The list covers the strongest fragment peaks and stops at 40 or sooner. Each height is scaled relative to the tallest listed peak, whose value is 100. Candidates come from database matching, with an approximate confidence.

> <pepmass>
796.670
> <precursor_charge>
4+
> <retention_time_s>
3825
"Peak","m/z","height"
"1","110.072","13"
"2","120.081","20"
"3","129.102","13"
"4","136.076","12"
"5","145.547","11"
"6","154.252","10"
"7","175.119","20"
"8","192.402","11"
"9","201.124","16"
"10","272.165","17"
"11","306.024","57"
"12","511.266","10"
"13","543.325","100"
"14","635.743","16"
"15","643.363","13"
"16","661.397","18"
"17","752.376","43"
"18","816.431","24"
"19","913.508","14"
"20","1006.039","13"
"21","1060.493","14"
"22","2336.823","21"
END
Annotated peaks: 120.08: imm F, 175.12: y1+, 201.12: internal LS, 272.17: y5++, 543.33: y5+, 661.40: b13++, 816.43: y7+, 913.51: b17++, 1006.04: b19++, 1060.49: y9+
Possible sequences:
#1 KLSLELGGKNPAIIFEDANLDEC(cam)IPATVR (prob. 90%)
Theoretical neutral mass: 3182.6645 Da
Explained intensity: 53%
Cleavages seen: 7 of 28
Protein: 2-aminomuconic semialdehyde dehydrogenase (ALDH8A1, Q9H2A2)
Protein positions: 249-277
Species: Homo sapiens
Observed mass: 3182.651 Da
Order not fixed by the main ion series: K1-I13, I14-D17, A18-N19, D21-E22, C23-I24, P25-V28

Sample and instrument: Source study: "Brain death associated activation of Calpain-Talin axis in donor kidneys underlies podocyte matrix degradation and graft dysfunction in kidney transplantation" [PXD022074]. This one is from Homo sapiens. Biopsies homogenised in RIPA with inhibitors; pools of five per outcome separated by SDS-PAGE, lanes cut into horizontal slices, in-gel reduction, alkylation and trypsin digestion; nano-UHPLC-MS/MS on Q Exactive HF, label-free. Sample conditions: run type: fraction series; material: kidney cortex biopsy, pooled; fraction: gel slice 13. enzyme=trypsin. The mass spectrometer used for acquisition was Q Exactive HF.